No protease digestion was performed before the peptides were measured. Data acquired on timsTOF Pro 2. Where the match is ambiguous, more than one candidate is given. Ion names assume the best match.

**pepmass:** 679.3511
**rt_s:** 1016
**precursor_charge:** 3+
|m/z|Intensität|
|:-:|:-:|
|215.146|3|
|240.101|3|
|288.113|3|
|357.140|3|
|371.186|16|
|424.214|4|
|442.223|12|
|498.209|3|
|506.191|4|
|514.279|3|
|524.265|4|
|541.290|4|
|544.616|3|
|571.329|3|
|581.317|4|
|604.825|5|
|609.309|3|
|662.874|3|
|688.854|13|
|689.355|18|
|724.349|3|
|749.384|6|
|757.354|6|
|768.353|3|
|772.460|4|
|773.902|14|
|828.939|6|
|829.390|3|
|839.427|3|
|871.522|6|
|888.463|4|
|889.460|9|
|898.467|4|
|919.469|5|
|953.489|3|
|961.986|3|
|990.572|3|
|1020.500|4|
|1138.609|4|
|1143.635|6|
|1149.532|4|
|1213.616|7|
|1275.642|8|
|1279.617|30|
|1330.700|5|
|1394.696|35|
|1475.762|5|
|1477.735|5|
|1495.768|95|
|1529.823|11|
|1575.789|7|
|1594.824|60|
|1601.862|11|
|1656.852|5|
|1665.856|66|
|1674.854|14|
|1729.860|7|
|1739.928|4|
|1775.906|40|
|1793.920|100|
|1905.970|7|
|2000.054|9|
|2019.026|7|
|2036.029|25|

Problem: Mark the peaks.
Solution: y9 990.572 | y11^2 +AM[+15.9949] 604.825 | y13 +DA 1394.696 | y14 +T 1495.768 | y15 +V 1594.824 | y16 +A 1665.856 | y17 +Q 1793.920 | y18^2 +E 961.986 | b3 +LEQ 371.186 | b4 +A 442.223 | b5 +V 541.290 | b7 +TD 757.354 | b14^2 724.349 | y5-H2O 571.329 | y13-CH4SO 1330.700 | y13-H2O^2 688.854 | y13-NH3^2 689.355 | y14-H2O 1477.735 | y16-CH4SO 1601.862 | y17-H2O 1775.906 | y17-H2O^2 888.463 | y18-NH3 1905.970 | y18-NH3^2 953.489 | b4-H2O 424.214 | b5-NH3 524.265 | parent 2036.029 | int TDA 288.113

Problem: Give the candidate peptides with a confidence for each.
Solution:
1) LEQAVTDAAM[+15.9949]ATKTLEKVT | very strong, 99%